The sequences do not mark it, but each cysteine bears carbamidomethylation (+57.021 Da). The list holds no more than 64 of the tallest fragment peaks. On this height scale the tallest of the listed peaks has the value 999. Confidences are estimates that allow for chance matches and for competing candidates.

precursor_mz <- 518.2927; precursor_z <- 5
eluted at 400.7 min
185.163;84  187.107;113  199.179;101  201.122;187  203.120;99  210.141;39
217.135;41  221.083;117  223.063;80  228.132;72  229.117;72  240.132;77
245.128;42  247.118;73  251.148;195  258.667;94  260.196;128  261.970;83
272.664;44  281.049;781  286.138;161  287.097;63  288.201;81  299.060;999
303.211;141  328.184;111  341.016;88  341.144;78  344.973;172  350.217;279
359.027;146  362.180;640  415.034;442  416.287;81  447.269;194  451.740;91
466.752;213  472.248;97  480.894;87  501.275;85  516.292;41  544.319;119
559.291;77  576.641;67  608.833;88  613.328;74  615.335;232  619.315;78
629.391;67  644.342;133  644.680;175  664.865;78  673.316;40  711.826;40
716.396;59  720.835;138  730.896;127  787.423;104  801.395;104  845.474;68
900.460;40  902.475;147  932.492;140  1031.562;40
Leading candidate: IHVPPISVEKDEIVVSGEKDGVLK (0.90)
Modifications: none
Error: +0.1 ppm
Share of listed intensity explained: 23%
Bond coverage: 11 of 23
Protein match: K Homology domain-containing protein (TRIADDRAFT_26766, B3S083)
Observed mass: 2586.427 Da
Residues whose order the peaks leave open: I1-H2, V8-V14, G17-D20, G21-V22, L23-K24
Explained peaks: b2 at 251.148, y2 at 260.196, b5^2 at 272.664, b3 at 350.217, y4 at 416.287, b4 at 447.269, y9^2 at 466.752, y10^2 at 516.292, b5 at 544.319, y17^3 at 615.335, y18^3 at 644.342, y18^3 isotope at 644.680, y8 at 845.474, y9 at 932.492, y10 at 1031.562

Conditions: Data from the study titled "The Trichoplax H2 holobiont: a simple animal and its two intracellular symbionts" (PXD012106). Species of origin: Trichoplax sp. H2. The sample: material: whole animals. Peptides were generated by digestion with trypsin. Recorded with HCD fragmentation (instrument: Q Exactive).